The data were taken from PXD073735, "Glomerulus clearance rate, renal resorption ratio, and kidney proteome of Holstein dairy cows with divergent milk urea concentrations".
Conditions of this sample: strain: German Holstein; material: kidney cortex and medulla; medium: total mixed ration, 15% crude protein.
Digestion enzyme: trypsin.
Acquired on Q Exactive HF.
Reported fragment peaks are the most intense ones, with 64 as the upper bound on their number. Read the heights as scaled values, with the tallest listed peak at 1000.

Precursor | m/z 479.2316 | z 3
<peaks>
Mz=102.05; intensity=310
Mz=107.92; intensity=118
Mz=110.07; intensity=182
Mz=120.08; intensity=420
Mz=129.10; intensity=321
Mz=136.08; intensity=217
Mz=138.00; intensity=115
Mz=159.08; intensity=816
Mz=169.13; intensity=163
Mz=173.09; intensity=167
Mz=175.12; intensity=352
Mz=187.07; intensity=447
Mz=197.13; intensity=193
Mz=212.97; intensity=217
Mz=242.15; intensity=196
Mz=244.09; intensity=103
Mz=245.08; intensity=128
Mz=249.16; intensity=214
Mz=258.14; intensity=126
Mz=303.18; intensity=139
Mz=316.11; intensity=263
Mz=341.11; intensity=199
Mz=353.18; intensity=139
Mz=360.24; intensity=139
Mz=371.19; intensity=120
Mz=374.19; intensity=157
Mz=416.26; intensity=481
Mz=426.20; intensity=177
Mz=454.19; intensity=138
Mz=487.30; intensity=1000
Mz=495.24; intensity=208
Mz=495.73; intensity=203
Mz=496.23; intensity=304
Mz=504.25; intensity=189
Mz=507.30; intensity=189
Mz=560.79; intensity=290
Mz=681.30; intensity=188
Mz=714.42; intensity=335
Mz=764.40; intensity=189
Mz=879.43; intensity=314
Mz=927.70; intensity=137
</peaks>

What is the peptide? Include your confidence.
DAELQDQEFGKR (firm)

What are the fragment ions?
102.05,immonium E
120.08,immonium F
159.08,a_2
175.12,y_1
187.07,b_2
242.15,int LQ
244.09,int QD
316.11,b_3
353.18,int ELQ-H2O
360.24,y_3
371.19,int ELQ
374.19,y_6-NH3(2+)
495.24,y_8-H2O(2+)
495.73,y_8-NH3(2+)
504.25,y_8(2+)
507.30,y_4
560.79,y_9(2+)
764.40,y_6
879.43,y_7

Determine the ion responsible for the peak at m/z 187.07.
The ion observed at m/z 187.07 is b_2. It represents the first 2 residues (DA), charge 1+.

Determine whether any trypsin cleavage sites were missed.
1 missed: after K11.